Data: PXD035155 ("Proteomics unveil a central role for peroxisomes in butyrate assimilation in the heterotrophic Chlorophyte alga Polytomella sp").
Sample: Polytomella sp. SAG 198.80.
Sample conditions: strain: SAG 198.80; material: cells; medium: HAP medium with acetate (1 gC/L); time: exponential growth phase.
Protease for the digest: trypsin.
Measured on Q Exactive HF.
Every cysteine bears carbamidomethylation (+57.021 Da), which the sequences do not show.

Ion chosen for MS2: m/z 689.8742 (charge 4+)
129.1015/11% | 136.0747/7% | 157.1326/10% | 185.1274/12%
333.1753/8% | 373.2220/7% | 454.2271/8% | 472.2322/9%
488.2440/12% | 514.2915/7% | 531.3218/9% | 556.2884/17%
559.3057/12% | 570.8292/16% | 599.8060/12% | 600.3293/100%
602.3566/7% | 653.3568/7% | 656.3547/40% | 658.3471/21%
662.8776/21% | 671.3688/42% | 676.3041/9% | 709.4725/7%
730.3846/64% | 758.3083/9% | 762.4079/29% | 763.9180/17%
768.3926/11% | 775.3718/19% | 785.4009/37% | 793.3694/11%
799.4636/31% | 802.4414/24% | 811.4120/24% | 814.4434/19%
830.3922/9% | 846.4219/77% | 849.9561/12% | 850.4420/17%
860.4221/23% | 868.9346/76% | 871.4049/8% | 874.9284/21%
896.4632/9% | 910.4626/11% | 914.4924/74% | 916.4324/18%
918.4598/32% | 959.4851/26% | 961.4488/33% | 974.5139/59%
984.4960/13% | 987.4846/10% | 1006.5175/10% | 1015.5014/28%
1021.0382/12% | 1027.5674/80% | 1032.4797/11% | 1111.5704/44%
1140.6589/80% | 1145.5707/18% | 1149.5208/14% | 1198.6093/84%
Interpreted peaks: y3 = 333.18, y6 = 600.33, y7 = 671.37, y8 = 799.46, y9 = 914.49, y10 = 1027.57, y10++ = 514.29, y11 = 1140.66, y11++ = 570.83, y15++ = 763.92, y16++ = 814.44, y17++ = 849.96, y20++ = 1021.04, y22+++ = 762.41, b2 = 185.13, b9 = 959.49, y1-H2O = 129.10, y7-H2O = 653.36, y9-H2O = 896.46, b11-H2O = 1111.57, b11-H2O++ = 556.29, a2 = 157.13, int(PFK) = 373.22, int(PGIAD) = 454.23, int(PFKD) = 488.24, int(PFKDVA) = 658.35
Shortlist:
  LAVGMPFKDVATSDAILLDKAPGIADK, 0.99
Mods: none; Elemental formula: C124H206N30O38S; Monoisotopic mass: 2755.4830 Da; Precursor mass error: -5.5 ppm; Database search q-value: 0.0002; From protein: 4-hydroxy-3-methylbut-2-en-1-yl diphosphate synthase (ferredoxin), chloroplastic (PPAR00522_LOCUS323, A0A7S0ULX5); Protein positions: 393-419; Precursor neutral mass: 2755.468 Da; Residues the ladder does not order: L1-A2, V3-M5, P6-F7, K8-D9, S13-I16, P22-I24, A25-K27
Another precursor seems to contribute: LKDVEAEMVNYFLSHKDEASVGLR (4+), giving y5 = 531.32, y6 = 602.36, b6 = 656.35, b7 = 785.40, y8 = 846.42, b8 = 916.43, y9 = 974.51, b9 = 1015.50, y11 = 1198.61